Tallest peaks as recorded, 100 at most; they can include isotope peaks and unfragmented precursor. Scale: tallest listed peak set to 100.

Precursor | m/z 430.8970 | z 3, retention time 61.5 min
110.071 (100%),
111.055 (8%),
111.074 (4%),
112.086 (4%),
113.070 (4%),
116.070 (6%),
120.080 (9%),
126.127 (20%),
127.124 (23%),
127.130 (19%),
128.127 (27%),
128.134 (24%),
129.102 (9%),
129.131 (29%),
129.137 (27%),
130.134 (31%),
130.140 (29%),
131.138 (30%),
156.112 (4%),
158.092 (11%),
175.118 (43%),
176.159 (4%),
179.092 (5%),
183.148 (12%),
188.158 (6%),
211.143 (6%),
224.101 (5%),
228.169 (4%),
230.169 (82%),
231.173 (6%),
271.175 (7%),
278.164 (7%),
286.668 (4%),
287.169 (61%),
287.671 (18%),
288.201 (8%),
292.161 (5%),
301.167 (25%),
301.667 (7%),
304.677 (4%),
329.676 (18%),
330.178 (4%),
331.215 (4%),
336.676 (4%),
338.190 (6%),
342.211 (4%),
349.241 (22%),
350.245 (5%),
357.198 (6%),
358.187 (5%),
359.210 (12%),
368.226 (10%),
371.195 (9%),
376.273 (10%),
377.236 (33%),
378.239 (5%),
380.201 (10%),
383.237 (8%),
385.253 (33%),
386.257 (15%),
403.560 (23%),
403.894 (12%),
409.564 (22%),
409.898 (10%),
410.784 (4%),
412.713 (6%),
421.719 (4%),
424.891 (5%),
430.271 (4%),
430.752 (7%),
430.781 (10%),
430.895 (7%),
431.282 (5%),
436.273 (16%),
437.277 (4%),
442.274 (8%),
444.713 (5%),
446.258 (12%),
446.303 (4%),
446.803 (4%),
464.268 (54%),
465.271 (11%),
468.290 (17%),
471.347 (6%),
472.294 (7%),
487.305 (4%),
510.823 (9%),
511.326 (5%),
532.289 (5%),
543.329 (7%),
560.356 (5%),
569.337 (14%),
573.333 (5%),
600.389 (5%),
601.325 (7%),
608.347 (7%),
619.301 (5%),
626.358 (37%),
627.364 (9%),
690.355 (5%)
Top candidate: [TMT6plex]-FSHGTM[Oxidation]PLR (prob. 99%)
Modifications: a TMT 6/10/11-plex tag on the N-terminus and oxidation on M6
Chemical formula: C54[13C]4H92N15[15N]O15S
Error: -4.8 ppm
Share of listed intensity explained: 74%
Order taken from the database: none
Peak annotations: {"110.071": "Imm-H", "111.074": "Imm-H 13C", "112.086": "Imm-R-NH3", "120.080": "Imm-F", "126.127": "reporter ion", "127.124": "reporter ion", "127.130": "reporter ion", "128.127": "reporter ion", "128.134": "reporter ion", "129.131": "reporter ion", "129.137": "reporter ion", "130.134": "reporter ion", "130.140": "reporter ion", "131.138": "reporter ion", "158.092": "y1-NH3", "175.118": "y1", "183.148": "int(PL-CO)", "211.143": "int(PL)", "230.169": "intact tag", "231.173": "intact tag 13C", "271.175": "y2-NH3", "288.201": "y2", "292.161": "b3-H2O++", "301.167": "b3++", "301.667": "b3++ 13C", "329.676": "b4++", "330.178": "b4++ 13C", "336.676": "y6-H2O++", "349.241": "a1", "350.245": "a1 13C", "368.226": "y3-NH3", "371.195": "b5-H2O++", "377.236": "b1", "378.239": "b1 13C", "380.201": "b5++", "385.253": "y3", "386.257": "y3 13C", "409.564": "precursor-CH4SO+++", "409.898": "precursor-CH4SO+++ 13C", "424.891": "precursor-H2O+++", "430.895": "precursor+++", "436.273": "a2", "437.277": "a2 13C", "444.713": "b6-H2O++", "446.258": "b2-H2O", "464.268": "b2", "465.271": "b2 13C", "468.290": "y4-CH4SO", "532.289": "y4", "569.337": "y5-CH4SO", "573.333": "a3", "601.325": "b3", "626.358": "y6-CH4SO", "627.364": "y6-CH4SO 13C", "690.355": "y6"}

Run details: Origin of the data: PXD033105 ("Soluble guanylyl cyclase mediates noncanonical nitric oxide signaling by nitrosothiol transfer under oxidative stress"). Species in the dataset: Mus musculus and Rattus norvegicus. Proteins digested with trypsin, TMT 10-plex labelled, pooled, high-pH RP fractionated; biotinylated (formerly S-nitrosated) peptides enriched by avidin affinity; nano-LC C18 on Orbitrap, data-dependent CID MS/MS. The proteins had been digested by trypsin. Data were collected on Q Exactive HF.